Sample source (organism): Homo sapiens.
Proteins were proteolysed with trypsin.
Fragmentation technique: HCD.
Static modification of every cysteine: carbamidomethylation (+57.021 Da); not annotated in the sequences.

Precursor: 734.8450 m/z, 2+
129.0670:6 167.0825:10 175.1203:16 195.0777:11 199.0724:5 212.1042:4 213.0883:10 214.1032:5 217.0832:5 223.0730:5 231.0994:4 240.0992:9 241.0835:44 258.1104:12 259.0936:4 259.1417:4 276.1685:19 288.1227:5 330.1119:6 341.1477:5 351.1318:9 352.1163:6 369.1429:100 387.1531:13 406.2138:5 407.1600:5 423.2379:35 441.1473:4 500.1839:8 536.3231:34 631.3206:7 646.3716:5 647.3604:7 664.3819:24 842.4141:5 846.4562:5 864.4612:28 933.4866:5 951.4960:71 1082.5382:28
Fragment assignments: b3-H2O (369.1429) | y8 (951.4960) | b2-H2O (241.0835) | y3 (423.2379) | y4 (536.3231) | y7 (864.4612) | y9 (1082.5382) | y5 (664.3819) | y2 (276.1685) | y1 (175.1203) | b3 (387.1531) | int. EQ (258.1104) | int. EQ-H2O (240.0992) | b4-H2O (500.1839) | y5-NH3 (647.3604) | y8-H2O (933.4866) | int. SQ[Deamidated]A (288.1227) | y3-NH3 (406.2138) | int. SQ[Deamidated] (217.0832) | y5-H2O (646.3716) | int. SQ[Deamidated]-H2O (199.0724) | y7-H2O (846.4562) | y2-NH3 (259.1417) | b2 (259.0936) | a2 (231.0994)
Likeliest peptide: EEQMSQ[Deamidated]AQLFTR
Match probability: 99%
PTMs: deamidation on Q6
Error: +6.2 ppm
Share of listed intensity explained: 83%
Bond coverage: 9 of 11
Protein match: Acyl-coenzyme A thioesterase THEM4 (THEM4, Q5T1C6)
Position in protein: 102-113
Measured neutral mass: 1467.675 Da
Residues the ladder does not order: Q6-A7